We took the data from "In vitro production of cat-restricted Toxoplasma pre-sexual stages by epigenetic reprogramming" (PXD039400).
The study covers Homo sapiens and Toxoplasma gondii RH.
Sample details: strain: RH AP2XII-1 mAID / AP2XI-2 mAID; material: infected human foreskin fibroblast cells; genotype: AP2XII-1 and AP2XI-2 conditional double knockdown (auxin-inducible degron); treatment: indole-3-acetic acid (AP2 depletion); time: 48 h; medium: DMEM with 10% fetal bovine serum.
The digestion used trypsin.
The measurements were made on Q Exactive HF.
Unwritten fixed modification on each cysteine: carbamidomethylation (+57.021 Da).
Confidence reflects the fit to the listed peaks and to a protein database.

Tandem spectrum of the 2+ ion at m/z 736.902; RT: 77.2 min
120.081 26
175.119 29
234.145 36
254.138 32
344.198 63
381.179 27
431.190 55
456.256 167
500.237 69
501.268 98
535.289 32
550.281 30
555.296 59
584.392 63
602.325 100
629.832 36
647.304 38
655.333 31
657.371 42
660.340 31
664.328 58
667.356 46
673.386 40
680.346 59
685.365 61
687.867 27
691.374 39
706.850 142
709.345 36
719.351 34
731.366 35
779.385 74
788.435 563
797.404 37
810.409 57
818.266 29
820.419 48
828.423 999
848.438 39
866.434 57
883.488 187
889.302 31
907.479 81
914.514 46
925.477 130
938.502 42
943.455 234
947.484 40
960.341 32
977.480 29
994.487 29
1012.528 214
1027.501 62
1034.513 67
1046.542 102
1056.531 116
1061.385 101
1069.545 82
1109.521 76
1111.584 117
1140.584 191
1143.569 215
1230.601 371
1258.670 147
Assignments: 120.081 imm. F, 234.145 y2, 344.198 b3-18, 535.289 y5, 555.296 internal PGVMAV, 629.832 y12^2, 657.371 a6, 667.356 b6-18, 680.346 y13^2, 685.365 b6, 691.374 y7, 788.435 y8, 907.479 y9-18, 925.477 y9, 938.502 b9, 1012.528 y10, 1069.545 b10, 1111.584 y11, 1140.584 b11, 1258.670 y12
Plausible peptides:
1) ITFVSHPGVMAVSK | secure
PTMs: none
Formula: C67H109N17O18S
Share of listed intensity explained: 33%
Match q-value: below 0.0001
Residues the ladder does not order: G8-V9, S13-K14
Probable co-eluting peptide: FPSSLDPESGSPVR (2+), giving 175.119 y1, 602.325 y6, 647.304 b6, 731.366 y7, 828.423 y8, 1056.531 y10